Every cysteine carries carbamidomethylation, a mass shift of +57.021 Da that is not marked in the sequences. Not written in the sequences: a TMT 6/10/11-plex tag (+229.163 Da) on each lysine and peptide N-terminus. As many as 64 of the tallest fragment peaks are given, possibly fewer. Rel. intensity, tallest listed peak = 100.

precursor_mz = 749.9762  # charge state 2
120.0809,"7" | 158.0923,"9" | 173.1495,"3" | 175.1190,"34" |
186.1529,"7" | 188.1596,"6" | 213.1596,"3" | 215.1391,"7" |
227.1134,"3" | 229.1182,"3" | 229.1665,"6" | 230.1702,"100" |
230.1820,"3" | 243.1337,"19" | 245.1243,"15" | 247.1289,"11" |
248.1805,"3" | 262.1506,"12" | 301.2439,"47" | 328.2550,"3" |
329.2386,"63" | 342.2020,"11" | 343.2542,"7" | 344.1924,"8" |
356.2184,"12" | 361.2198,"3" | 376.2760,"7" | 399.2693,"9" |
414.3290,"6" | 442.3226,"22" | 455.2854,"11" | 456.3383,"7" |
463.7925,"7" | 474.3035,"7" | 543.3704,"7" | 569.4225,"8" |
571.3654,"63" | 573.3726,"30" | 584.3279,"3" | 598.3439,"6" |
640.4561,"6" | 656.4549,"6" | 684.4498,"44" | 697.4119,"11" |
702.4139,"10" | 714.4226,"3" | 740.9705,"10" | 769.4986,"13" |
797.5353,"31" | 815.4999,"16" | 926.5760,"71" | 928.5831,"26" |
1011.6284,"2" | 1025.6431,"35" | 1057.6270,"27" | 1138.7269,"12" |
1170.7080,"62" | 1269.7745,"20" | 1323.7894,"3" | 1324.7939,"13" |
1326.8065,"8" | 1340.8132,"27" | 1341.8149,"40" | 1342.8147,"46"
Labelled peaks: 175.12 (y1) | 262.15 (y2) | 361.22 (y3) | 474.30 (y4) | 573.37 (y5) | 702.41 (y6) | 815.50 (y7) | 928.58 (y8) | 1057.63 (y9) | 1170.71 (y10) | 329.24 (b1) | 442.32 (b2) | 571.37 (b3) | 684.45 (b4) | 797.54 (b5) | 926.58 (b6) | 1025.64 (b7) | 1138.73 (b8) | 158.09 (y1-NH3) | 245.12 (y2-NH3) | 344.19 (y3-NH3) | 301.24 (a1) | 414.33 (a2) | 543.37 (a3) | 656.45 (a4) | 740.97 (parent-H2O++) | 213.16 (VL internal) | 215.14 (LE-CO internal) | 229.12 (EV internal) | 243.13 (LE internal) | 342.20 (LEV internal) | 356.22 (LEI internal) | 455.29 (ILEV internal) | 230.17 (cleaved tag)
Shortlist:
* VLEILEVLVSR: 99%
Modifications: only the fixed ones
Elemental formula: C66[13C]4H124N15[15N]O19
Precursor error: +3.0 ppm
Matched intensity: 74%
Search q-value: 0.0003
Order not fixed by the main ion series: none

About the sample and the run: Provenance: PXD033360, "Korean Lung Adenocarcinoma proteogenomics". The sample was prepared from Homo sapiens. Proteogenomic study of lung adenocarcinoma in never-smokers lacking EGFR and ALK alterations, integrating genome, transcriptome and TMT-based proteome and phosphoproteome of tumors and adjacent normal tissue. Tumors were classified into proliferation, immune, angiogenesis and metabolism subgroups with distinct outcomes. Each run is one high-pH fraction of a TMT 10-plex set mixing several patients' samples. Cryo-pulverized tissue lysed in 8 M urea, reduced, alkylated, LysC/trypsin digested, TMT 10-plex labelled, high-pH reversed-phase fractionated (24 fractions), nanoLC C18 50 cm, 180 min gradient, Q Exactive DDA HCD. Sample conditions: material: lung tissue; clinical group: never-smoker lung adenocarcinoma without EGFR or ALK alteration; extract: tryptic peptides, high-pH reversed-phase fraction, global proteome; fraction: 8. Enzyme: trypsin. Spectra were recorded on Q Exactive using HCD fragmentation.